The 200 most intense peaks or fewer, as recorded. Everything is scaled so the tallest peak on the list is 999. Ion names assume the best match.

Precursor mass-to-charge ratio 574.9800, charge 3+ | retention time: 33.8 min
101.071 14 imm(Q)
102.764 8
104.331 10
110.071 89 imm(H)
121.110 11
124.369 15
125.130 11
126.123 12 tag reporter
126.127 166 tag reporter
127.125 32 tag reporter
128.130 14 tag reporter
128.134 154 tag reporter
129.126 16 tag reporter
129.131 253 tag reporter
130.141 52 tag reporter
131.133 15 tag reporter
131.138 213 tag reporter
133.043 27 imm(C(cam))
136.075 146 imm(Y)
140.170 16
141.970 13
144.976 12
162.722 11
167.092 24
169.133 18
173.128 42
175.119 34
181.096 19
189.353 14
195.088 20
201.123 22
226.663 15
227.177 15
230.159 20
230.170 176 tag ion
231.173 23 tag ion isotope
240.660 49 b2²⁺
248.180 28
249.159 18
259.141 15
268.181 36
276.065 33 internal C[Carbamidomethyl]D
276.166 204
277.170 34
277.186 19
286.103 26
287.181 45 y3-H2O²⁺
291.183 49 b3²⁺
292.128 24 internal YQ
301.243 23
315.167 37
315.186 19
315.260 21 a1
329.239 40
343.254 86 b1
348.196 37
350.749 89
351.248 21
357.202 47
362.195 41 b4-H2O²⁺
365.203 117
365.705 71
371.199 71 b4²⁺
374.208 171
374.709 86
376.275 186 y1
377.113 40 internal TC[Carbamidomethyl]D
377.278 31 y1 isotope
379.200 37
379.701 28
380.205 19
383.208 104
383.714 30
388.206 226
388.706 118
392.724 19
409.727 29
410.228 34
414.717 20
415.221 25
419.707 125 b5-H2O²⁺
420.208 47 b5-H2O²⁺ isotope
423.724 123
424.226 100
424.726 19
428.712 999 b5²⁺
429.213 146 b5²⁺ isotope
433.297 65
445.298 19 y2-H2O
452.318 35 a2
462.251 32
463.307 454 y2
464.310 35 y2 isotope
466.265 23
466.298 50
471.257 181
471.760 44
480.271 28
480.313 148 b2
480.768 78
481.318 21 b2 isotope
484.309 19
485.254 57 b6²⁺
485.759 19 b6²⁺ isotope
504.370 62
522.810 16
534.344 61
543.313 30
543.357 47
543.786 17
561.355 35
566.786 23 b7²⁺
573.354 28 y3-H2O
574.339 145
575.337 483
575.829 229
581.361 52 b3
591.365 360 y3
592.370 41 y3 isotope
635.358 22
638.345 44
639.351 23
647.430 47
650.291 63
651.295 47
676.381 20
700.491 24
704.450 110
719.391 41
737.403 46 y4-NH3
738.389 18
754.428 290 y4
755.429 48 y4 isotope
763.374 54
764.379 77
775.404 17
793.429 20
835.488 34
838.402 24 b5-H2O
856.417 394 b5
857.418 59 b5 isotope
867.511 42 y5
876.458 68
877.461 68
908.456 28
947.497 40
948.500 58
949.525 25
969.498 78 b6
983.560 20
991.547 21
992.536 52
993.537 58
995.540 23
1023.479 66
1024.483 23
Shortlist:
* [TMT6plex]-LHTC[Carbamidomethyl]DIYQSK[TMT6plex] [very strong, 99%]
Modifications: a TMT 6/10/11-plex tag on the N-terminus, carbamidomethylation on C4 and a TMT 6/10/11-plex tag on K10
Formula: C70[13C]8H125N17[15N]2O22S
Calculated mass: 1721.9176 Da
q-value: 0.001
Taxon: Felis catus
Observed mass: 1721.918 Da
Order not shown by the fragments: none

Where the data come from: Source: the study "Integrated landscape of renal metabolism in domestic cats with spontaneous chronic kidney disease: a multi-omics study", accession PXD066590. Organism(s): Felis catus. Experimental condition: material: kidney medulla. Digestion protease: trypsin. These spectra were measured on Orbitrap Fusion Lumos.